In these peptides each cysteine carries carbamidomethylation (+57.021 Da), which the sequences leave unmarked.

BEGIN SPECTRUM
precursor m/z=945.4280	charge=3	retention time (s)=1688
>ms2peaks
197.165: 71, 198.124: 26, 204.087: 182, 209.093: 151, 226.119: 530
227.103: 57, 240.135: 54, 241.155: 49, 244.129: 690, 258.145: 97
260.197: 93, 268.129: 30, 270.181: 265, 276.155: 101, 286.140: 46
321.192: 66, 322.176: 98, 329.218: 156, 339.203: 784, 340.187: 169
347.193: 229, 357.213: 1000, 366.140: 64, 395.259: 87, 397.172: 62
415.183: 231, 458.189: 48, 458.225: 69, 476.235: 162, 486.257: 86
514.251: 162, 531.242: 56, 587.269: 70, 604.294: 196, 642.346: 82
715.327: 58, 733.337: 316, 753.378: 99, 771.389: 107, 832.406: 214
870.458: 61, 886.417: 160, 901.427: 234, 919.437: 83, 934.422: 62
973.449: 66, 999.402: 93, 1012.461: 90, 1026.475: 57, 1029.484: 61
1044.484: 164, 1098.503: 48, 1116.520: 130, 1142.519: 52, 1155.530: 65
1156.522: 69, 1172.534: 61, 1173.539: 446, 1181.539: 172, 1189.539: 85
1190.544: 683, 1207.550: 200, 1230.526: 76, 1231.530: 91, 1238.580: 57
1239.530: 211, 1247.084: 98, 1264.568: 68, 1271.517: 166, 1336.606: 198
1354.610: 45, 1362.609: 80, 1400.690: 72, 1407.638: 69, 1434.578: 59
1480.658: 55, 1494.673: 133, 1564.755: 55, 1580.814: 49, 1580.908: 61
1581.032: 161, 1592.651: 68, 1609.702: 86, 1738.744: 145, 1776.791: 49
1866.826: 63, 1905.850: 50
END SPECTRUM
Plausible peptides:
1. DKLPSTEVKEDSAYGSQS[+79.9663]VEQEAEK	90%
2. DKLPSTEVKEDSAYGS[+79.9663]QSVEQEAEK	10%
Modified residues: phosphorylation on S18 | Formula: C115H185N30O51P | Theoretical neutral mass: 2833.2543 Da | Mass error: +2.8 ppm | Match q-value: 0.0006 | Protein: Isoform 4 of Nuclear factor NF-kappa-B p100 subunit (NFKB2, Q00653-4) | Protein's organism: Homo sapiens | Measured neutral mass: 2833.262 Da
Peak assignments, taking the likeliest candidate:
mz,ion
226.119,b2-H2O
227.103,b2-NH3
244.129,b2
258.145,y2-H2O
268.129,PST-H2O internal
276.155,y2
286.140,PST internal
329.218,a3
339.203,b3-H2O
340.187,b3-NH3
347.193,y3
357.213,b3
415.183,PSTE internal
458.189,EQEA internal
458.225,y4-H2O
476.235,y4
486.257,EVKE internal
514.251,PSTEV internal
587.269,y5-NH3
604.294,y5
642.346,b6
715.327,y6-H2O
733.337,y6
753.378,b7-H2O
771.389,b7
832.406,y7
870.458,b8
901.427,y8-H3PO4
999.402,y8
1029.484,y9-H3PO4
1098.503,y20-H3PO4^2+
1116.520,y10-H3PO4
1173.539,y11-H3PO4
1190.544,y22-H3PO4^2+
1230.526,y22-H2O^2+
1239.530,y22^2+
1247.084,y23-H3PO4^2+
1271.517,y11
1336.606,y12-H3PO4
1400.690,b13
1407.638,y13-H3PO4
1434.578,y12
1494.673,y14-H3PO4
1592.651,y14
1609.702,y15-H3PO4
1738.744,y16-H3PO4
1866.826,y17-H3PO4

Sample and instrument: Taxonomy: Homo sapiens. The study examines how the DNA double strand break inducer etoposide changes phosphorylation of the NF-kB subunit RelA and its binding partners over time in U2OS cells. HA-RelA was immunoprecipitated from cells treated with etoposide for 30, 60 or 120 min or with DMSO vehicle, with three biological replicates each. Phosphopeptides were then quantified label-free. Conditions of this sample: strain: U2OS; material: cells; genotype: stable HA-RelA expression; treatment: etoposide; dose: 50 µM; time: 30 min; medium: DMEM with 10% FBS; extract: anti-HA RelA immunoprecipitation, TiO2 phosphopeptide enrichment. Protease used: trypsin. MS instrument: Q Exactive HF | fragmentation: HCD.